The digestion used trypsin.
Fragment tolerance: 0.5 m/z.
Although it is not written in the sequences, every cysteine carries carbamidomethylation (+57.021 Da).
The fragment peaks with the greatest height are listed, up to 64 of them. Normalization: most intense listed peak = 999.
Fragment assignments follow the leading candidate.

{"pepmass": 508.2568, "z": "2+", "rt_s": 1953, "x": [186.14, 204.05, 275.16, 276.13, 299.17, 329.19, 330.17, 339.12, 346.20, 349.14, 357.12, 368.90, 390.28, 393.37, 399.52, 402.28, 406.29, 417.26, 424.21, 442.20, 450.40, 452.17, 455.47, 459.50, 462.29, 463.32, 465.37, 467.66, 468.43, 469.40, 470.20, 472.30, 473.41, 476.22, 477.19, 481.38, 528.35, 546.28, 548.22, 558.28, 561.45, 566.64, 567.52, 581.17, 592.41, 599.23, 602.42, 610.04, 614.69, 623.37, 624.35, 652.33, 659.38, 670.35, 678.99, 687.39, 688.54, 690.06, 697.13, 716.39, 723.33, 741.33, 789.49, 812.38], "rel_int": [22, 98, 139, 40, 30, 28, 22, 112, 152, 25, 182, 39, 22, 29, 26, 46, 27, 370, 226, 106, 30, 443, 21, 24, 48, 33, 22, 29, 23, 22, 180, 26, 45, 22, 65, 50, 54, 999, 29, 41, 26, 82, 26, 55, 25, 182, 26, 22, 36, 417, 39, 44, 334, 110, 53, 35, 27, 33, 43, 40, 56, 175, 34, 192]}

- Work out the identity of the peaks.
  204.05 [y2], 275.16 [y3], 346.20 [y4], 417.26 [y5], 546.28 [y6], 659.38 [y7], 357.12 [b4], 470.20 [b5], 599.23 [b6], 670.35 [b7], 741.33 [b8], 812.38 [b9], 186.14 [y2-H2O], 528.35 [y6-H2O], 339.12 [b4-H2O], 452.17 [b5-H2O], 581.17 [b6-H2O], 652.33 [b7-H2O], 723.33 [b8-H2O], 442.20 [a5]

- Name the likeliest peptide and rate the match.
  [Gln->pyro-Glu]-QTGSIEAAAGK [very strong]

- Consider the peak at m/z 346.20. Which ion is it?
  m/z 346.20 represents y4, namely the last 4 residues (AAGK), charge 1+.